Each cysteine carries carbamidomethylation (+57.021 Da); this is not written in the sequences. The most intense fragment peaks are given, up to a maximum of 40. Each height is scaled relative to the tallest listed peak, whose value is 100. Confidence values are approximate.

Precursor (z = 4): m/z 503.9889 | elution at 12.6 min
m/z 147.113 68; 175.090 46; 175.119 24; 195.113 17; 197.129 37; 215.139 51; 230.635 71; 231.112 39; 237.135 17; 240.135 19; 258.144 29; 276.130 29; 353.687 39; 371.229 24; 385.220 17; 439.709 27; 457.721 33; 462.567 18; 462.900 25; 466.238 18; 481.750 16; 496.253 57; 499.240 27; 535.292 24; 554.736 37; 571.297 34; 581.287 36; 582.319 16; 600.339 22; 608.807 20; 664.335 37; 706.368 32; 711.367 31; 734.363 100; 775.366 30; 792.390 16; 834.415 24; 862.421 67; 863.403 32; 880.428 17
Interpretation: AMKDEEKM[+15.9949]ELQEM[+15.9949]QLK
Match confidence: 35%
Alternative assignments: AMKDEEKM[+15.9949]EIQEM[+15.9949]QLK, probability 35%; AM[+15.9949]KDEEKMELQEM[+15.9949]QLK, probability 15%
Fragment matches for the leading candidate:
  147.113 y1
  175.090 a2
  371.229 y3-NH3
  535.292 y4
  554.736 b9++
  600.339 y5-CH4SO
  664.335 y5
  775.366 y6-NH3
  792.390 y6

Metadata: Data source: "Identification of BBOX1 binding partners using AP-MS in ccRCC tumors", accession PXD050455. Organism(s): Homo sapiens. Sample details: material: cell-derived xenograft tumor; extract: HA-agarose immunoprecipitate, tryptic digest. Proteolysis: trypsin. Data were collected with HCD fragmentation on Q Exactive HF.